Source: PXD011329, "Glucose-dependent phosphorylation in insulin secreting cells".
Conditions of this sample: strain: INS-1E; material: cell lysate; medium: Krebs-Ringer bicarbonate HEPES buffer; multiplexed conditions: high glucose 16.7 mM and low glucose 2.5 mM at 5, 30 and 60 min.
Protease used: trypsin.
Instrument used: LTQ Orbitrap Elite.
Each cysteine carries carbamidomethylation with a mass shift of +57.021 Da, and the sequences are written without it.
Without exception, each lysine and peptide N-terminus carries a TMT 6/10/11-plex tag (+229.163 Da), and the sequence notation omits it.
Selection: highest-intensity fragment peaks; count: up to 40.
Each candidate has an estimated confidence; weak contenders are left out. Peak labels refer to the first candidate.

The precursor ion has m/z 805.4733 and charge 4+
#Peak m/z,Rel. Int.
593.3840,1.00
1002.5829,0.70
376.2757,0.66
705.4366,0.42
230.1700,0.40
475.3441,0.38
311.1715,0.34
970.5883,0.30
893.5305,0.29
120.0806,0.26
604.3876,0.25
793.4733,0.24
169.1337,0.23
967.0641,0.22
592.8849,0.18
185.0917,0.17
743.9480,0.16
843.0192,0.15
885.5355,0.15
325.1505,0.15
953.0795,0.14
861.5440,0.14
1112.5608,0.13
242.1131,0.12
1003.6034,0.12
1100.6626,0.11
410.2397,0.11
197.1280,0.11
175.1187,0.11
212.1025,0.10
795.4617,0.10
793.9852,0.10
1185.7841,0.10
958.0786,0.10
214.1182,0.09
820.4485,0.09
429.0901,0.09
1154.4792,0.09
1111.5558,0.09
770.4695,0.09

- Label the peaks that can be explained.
  593.3840 b7++ | 1002.5829 b15++ | 376.2757 y1 | 705.4366 y4 | 230.1700 intact tag | 475.3441 y2 | 311.1715 internal-PVN | 893.5305 b13++ | 120.0806 Imm-F | 604.3876 y3 | 793.4733 b11++ | 169.1337 internal-PV-CO | 967.0641 b14++ | 410.2397 internal-PVNV | 197.1280 internal-PV | 214.1182 internal-VN

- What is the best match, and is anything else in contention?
  VETGVLKPGM[+15.9949]VVTFAPVNVTTEVK 0.98